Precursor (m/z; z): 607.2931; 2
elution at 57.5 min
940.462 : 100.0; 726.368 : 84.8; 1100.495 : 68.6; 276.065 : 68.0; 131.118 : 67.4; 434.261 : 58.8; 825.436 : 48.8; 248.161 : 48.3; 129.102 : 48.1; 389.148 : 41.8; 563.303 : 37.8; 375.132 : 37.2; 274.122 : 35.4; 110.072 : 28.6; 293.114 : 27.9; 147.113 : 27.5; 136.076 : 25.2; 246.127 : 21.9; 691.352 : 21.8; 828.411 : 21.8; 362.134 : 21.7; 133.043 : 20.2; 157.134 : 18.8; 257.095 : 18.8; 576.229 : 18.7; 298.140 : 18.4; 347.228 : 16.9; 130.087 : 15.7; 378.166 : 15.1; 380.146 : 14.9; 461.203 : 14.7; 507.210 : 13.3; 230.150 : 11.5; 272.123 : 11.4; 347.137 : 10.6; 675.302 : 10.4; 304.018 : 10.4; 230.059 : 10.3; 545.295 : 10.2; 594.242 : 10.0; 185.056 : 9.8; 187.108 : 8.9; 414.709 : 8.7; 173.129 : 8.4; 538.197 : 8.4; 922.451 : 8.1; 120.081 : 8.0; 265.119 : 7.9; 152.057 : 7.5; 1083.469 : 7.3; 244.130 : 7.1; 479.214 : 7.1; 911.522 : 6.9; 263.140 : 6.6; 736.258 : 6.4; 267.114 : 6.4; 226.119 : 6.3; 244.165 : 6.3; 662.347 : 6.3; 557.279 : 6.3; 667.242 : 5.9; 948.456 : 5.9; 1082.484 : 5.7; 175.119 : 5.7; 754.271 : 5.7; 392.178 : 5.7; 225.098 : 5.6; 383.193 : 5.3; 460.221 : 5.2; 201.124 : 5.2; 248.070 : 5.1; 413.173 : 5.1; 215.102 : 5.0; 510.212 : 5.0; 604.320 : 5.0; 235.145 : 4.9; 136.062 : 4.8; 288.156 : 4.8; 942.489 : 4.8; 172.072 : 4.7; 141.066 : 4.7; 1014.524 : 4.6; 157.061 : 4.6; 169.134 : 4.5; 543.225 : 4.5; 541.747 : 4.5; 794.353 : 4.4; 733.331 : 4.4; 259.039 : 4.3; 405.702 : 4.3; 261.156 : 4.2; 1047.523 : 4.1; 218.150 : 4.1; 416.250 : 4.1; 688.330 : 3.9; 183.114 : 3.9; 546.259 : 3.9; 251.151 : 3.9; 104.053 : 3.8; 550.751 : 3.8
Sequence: IC(cam)DVYESVTK - very high, 99%
Mods: carbamidomethylation on C2
Monoisotopic mass: 1212.5696 Da
Explained intensity: 66%
Backbone bonds with an ion: 9 of 9
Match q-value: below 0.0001
Protein: 2-isopropylmalate synthase (leuA, A0AAI8MPV0)
Residues: 311-320
Species: Helicobacter cinaedi
Measured neutral mass: 1212.572 Da
Assigned peaks:
ion	m/z
y1-H2O	129.102
y1-NH3	130.087
immonium C(cam)	133.043
immonium Y	136.076
y1	147.113
internal VT-CO	173.129
internal VT-H2O	183.114
internal SV	187.108
internal VT	201.124
internal DV	215.102
y2-H2O	230.150
internal VY-CO	235.145
a2	246.127
internal C(cam)D-CO	248.070
y2	248.161
internal VY	263.140
internal YE-CO	265.119
b2	274.122
internal C(cam)D	276.065
internal SVT	288.156
internal YE	293.114
y3	347.228
internal YES-H2O	362.134
internal C(cam)DV	375.132
internal DVY	378.166
internal YES	380.146
b3	389.148
y4-H2O	416.250
y4	434.261
internal VYES	479.214
internal DVYE	507.210
internal C(cam)DVY	538.197
y9-H2O++	541.747
y5-H2O	545.295
y9++	550.751
y5	563.303
y6	726.368
y7	825.436
y8-H2O	922.451
y8	940.462
y9-H2O	1082.484
y9-NH3	1083.469
y9	1100.495

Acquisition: The sample was taken from Helicobacter cinaedi CCUG 18818 = ATCC BAA-847. Recorded for this sample: strain: ATCC BAA-847. Protein digestion was performed with trypsin. Measurements were performed with Q Exactive HF as the instrument.